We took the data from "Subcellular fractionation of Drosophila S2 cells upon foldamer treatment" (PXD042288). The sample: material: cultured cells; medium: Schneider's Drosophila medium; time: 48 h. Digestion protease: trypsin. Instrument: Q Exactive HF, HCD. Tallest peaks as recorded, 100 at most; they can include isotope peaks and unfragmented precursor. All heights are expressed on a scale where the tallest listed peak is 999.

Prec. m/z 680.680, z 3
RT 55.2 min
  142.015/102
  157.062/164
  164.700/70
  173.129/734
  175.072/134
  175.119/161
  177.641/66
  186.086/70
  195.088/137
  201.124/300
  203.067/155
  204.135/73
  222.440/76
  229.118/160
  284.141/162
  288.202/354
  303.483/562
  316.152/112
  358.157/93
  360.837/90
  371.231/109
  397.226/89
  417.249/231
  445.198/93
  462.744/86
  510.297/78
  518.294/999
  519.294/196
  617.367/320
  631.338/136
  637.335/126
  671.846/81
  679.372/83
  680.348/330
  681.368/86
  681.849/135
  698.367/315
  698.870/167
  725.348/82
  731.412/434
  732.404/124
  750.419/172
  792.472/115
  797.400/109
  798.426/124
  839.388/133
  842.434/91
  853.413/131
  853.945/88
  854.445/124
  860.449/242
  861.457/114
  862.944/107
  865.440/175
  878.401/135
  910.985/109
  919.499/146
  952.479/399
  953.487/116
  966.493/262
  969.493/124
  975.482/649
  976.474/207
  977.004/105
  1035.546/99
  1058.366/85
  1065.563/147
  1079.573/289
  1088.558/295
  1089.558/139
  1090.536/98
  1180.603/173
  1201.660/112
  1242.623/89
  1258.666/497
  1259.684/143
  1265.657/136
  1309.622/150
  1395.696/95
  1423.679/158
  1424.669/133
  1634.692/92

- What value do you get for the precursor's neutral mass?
  Subtract 1.00728 from the m/z and multiply the result by 3: 2039.018 Da.

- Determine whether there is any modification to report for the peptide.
  Modifications to report: none.

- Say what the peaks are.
  175.12,y1 +R
288.20,y2 +L
417.25,y3 +E
518.29,y4 +T
617.37,y5 +V
731.41,y6 +N
860.45,y7 +E
975.48,y8 +D
1088.56,y9 +I
1201.66,y10 +L
1258.67,y11 +G
698.37,y12²⁺ +H
798.43,y14²⁺ +SI
862.94,y15²⁺ +E
919.50,y16²⁺ +I
977.00,y17²⁺ +D
203.07,b2 +SD
316.15,b3 +I
445.20,b4 +E
839.39,b8
952.48,b9 +L
1065.56,b10 +I
1180.60,b11 +D
1309.62,b12 +E
1423.68,b13 +N
842.43,y7-H2O
853.95,y15-H2O²⁺
854.45,y15-NH3²⁺
910.99,y16-NH3²⁺
175.07,a2
173.13,SI-CO internal
195.09,HG internal
201.12,SI internal
229.12,DI internal
519.29,y4 isotope
698.87,y12²⁺ isotope
861.46,y7 isotope
953.49,b9 isotope
1089.56,y9 isotope

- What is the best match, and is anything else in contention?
  SDIESIHGLIDENVTELR (0.99)

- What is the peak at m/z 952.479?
  That peak, m/z 952.479, is b9: the first 9 residues (SDIESIHGL), charge 1+.

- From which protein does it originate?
  Conserved oligomeric Golgi complex subunit 2 (Cog2, Q9VF78), residues 104 to 121.

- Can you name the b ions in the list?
  b2, b3, b4, b8, b9, b10, b11, b12 and b13.